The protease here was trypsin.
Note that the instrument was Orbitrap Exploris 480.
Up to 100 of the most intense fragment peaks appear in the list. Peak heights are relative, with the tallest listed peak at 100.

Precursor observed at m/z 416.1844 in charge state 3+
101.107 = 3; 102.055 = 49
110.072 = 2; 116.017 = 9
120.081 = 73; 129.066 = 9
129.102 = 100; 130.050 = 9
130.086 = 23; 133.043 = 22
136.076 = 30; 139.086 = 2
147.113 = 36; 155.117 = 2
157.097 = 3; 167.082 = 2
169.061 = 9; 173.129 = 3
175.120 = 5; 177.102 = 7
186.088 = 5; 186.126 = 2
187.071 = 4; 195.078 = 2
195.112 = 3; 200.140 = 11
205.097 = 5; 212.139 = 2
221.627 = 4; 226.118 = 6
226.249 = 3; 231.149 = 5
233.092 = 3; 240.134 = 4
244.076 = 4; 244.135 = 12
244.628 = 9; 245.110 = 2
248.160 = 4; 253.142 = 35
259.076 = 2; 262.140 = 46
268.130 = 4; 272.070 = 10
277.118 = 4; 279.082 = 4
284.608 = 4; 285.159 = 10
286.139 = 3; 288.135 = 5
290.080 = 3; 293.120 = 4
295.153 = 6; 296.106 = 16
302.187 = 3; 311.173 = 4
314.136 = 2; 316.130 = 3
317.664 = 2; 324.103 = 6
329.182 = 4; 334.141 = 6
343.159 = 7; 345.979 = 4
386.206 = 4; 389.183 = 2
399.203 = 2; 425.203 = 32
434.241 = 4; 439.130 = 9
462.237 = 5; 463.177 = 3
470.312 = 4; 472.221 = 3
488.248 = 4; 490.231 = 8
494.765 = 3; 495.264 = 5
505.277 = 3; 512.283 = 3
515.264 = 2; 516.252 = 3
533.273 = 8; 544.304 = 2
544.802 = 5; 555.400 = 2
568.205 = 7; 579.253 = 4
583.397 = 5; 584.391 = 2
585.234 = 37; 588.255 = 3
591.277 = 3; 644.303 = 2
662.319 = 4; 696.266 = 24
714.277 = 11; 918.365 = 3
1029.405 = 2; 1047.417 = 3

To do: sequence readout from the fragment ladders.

Precursor neutral mass is 1245.531 Da (m/z 416.1844, charge state 3+).

Stepping through the y ions from the C-terminus, beginning from water plus a proton (19.018):
y1 147.113: +128.095 = K
y2 262.140: +115.027 = D
y3 425.203: +163.063 = Y
y4 585.234: +160.031 = C(+57.02)
y5 714.277: +129.043 = E
y7 918.365: +204.088 = maybe F + G; order not shown
y8 1047.417: +129.052 = E
Last y -> MH+ (whole peptide): 199.12 = maybe A + K; order not shown

With a proton (1.007) as the starting point, the b ladder from the N-terminus reads:
b2 200.140: +199.133 = maybe A + K; order not shown
b3 329.182: +129.042 = E
b4 386.206: +57.024 = G
b5 533.273: +147.067 = F
b6 662.319: +129.046 = E

Partial sequence: {199.133}EGFEC[Carbamidomethyl]YDK.

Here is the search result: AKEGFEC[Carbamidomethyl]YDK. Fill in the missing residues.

The gap of 199.133 is AK, calculated 199.132.
Calculated mass 1245.534 Da; observed 1245.531 Da.

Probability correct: 99%
Fragment annotation: {"y(1)": 147.113, "y(2)": 262.140, "y(3)": 425.203, "y(4)": 585.234, "y(4)^2": 293.120, "y(5)": 714.277, "y(7)": 918.365, "y(8)": 1047.417, "y(9)^2": 588.255, "b(2)": 200.140, "b(3)": 329.182, "b(4)": 386.206, "b(5)": 533.273, "b(6)": 662.319, "y(1)-18": 129.102, "y(1)-17": 130.086, "y(2)-17": 245.110, "y(4)-17": 568.205, "y(4)-17^2": 284.608, "y(5)-18": 696.266, "y(8)-18": 1029.405, "y(9)-18^2": 579.253, "b(3)-18": 311.173, "b(5)-18": 515.264, "b(6)-18": 644.303, "a(5)": 505.277, "internal-EG-18": 169.061, "internal-GF-28": 177.102, "internal-EG": 187.071, "internal-GF": 205.097, "internal-EC[Carbamidomethyl]-18": 272.070, "internal-FE": 277.118, "internal-EC[Carbamidomethyl]": 290.080, "internal-C[Carbamidomethyl]Y-28": 296.106, "internal-EGF-18": 316.130, "internal-C[Carbamidomethyl]Y": 324.103, "internal-EGF": 334.141, "internal-C[Carbamidomethyl]YD": 439.130, "internal-KEGF": 462.237, "imm. K": 101.107, "imm. E": 102.055, "imm. F": 120.081, "imm. C(cam)": 133.043, "imm. Y": 136.076}